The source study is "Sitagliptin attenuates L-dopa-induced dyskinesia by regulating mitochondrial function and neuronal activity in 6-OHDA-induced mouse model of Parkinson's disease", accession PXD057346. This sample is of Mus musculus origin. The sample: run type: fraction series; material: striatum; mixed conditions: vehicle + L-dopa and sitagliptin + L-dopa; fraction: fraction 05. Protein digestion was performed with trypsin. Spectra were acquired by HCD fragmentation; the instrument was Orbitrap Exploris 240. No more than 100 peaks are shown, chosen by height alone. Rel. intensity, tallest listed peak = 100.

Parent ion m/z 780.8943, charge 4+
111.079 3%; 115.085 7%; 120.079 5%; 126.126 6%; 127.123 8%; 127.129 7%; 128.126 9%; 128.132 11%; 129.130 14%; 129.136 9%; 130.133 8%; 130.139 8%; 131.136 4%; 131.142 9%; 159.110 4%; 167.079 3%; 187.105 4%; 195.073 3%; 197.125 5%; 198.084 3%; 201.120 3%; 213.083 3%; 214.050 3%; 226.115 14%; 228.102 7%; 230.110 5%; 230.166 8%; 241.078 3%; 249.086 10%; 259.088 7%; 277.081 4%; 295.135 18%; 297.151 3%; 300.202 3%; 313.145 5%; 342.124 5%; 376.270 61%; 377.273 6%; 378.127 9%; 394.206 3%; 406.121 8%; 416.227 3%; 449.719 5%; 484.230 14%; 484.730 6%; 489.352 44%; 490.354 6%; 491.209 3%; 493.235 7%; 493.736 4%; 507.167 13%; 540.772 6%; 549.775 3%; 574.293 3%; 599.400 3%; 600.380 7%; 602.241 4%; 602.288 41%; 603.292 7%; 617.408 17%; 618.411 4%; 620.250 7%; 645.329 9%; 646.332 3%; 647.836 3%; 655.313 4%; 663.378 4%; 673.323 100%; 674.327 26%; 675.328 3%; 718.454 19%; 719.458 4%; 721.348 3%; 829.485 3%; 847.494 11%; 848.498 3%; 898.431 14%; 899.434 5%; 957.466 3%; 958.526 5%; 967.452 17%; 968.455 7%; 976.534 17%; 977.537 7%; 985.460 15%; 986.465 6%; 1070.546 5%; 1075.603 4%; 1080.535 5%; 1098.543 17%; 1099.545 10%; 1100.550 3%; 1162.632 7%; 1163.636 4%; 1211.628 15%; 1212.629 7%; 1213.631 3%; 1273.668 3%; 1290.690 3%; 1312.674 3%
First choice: (+229.16)-GEGEAPQSLLTM(+15.99)EEIQSVEETQIK(+229.16), secure
Modifications: a TMT 6/10/11-plex tag on the N-terminus, oxidation on M12 and a TMT 6/10/11-plex tag on K24; Theoretical neutral mass: 3119.5950 Da; Precursor error: -15.0 ppm; Bonds covered: 17 of 23
Assigned peaks: 376.27 (y1), 489.35 (y2), 617.41 (y3), 718.45 (y4), 847.49 (y5), 976.53 (y6), 1075.60 (y7), 1162.63 (y8), 1290.69 (y9), 416.23 (b2), 602.29 (b4), 673.32 (b5), 898.43 (b7), 985.46 (b8), 1098.54 (b9), 1211.63 (b10), 1312.67 (b11), 599.40 (y3-18), 600.38 (y3-17), 829.49 (y5-18), 958.53 (y6-18), 1273.67 (y9-17), 655.31 (b5-18), 967.45 (b8-18), 1080.54 (b9-18), 574.29 (a4), 645.33 (a5), 957.47 (a8), 1070.55 (a9), 159.11 (int SV-28), 187.11 (int SV), 201.12 (int SL), 226.12 (int PQ), 230.11 (int TQ), 241.08 (int EE-18), 249.09 (int TM(+15.99)), 259.09 (int EE), 277.08 (int M(+15.99)E), 295.14 (int PQS-18), 297.15 (int APQ), 313.15 (int PQS), 378.13 (int TM(+15.99)E), 406.12 (int M(+15.99)EE), 491.21 (int LTM(+15.99)E), 507.17 (int TM(+15.99)EE), 230.17 (tag ion), 126.13 (tag reporter), 127.12 (tag reporter), 127.13 (tag reporter), 128.13 (tag reporter), 128.13 (tag reporter), 129.13 (tag reporter), 129.14 (tag reporter), 130.13 (tag reporter), 130.14 (tag reporter), 131.14 (tag reporter), 131.14 (tag reporter), 377.27 (y1 13C), 490.35 (y2 13C), 603.29 (b4 13C), 618.41 (y3 13C), 646.33 (a5 13C), 674.33 (b5 13C), 675.33 (b5 13C2), 719.46 (y4 13C), 848.50 (y5 13C), 899.43 (b7 13C), 968.46 (b8-18 13C), 977.54 (y6 13C), 986.47 (b8 13C), 1099.55 (b9 13C), 1100.55 (b9 13C2), 1163.64 (y8 13C), 1212.63 (b10 13C), 1213.63 (b10 13C2)